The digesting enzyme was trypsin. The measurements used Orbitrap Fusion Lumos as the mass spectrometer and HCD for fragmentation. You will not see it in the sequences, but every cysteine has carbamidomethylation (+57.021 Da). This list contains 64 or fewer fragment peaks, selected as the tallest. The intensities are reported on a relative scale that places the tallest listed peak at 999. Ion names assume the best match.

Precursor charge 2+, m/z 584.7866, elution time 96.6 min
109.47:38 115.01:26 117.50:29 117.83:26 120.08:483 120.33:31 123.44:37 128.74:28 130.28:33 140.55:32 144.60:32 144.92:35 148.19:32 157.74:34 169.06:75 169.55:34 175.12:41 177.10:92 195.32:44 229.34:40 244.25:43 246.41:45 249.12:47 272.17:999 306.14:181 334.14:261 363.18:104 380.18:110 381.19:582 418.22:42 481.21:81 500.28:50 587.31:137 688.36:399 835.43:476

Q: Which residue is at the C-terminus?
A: It is arginine (R).

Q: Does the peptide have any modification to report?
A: Yes. Mods: acetylation on the N-terminus.

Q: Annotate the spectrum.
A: 175.12 = y1 +R; 272.17 = y2 +P; 500.28 = y4 +LD; 587.31 = y5 +S; 688.36 = y6 +T; 835.43 = y7 +F; 334.14 = b3 +(ac)-SGF; 481.21 = b4 +F; 169.06 = b2-H2O; 306.14 = a3; 249.12 = int(FT); 120.08 = imm. F

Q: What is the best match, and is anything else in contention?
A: (ac)-SGFFTSLDPR
Confidence: very high, 99%

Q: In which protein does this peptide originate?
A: Solute carrier family 7 member 14 (SLC7A14, Q8TBB6), residues 2 to 11.

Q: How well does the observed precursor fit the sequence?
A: Error +2.2 ppm vs. calculated m/z 584.7853.

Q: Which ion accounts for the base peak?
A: m/z 272.17 corresponds to y2, i.e. the last 2 residues (PR), charge 1+.

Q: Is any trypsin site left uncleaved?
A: No missed cleavages.